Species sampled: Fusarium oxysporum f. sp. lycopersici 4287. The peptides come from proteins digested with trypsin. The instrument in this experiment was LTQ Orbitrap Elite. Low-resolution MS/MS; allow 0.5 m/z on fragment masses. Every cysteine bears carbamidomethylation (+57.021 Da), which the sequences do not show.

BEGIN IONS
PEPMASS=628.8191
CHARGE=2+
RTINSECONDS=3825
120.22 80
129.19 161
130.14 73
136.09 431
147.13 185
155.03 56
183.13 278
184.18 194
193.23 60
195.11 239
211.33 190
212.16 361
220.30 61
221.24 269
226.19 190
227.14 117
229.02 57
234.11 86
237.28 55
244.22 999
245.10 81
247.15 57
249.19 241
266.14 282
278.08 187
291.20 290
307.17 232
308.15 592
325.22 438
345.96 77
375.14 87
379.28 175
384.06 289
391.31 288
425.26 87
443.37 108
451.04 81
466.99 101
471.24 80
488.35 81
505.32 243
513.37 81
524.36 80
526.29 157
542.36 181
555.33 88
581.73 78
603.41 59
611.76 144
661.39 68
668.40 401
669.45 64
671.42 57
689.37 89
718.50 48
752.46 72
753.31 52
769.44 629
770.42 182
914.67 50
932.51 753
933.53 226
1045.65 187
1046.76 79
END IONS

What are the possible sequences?
NPLYTYNFPK
How sure: 99%

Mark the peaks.
120.22  Imm-F
129.19  y_1-H2O
136.09  Imm-Y
147.13  y_1
195.11  b_2-NH3
212.16  b_2
226.19  y_2-H2O
244.22  y_2
307.17  b_3-H2O
308.15  b_3-NH3
325.22  b_3
391.31  y_3
466.99  y_7^2+
471.24  b_4-NH3
488.35  b_4
505.32  y_4
668.40  y_5
669.45  y_5 isotope
769.44  y_6
770.42  y_6 isotope
932.51  y_7
933.53  y_7 isotope
1045.65  y_8
1046.76  y_8 isotope

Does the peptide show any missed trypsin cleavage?
Count: 0.

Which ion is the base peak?
The peak at m/z 244.22 comes from y_2, that is, the last 2 residues (PK), charge 1+.

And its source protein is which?
Tyrosinase copper-binding domain-containing protein (FOXG_06218, A0A0J9UYA5), residues 192 to 201.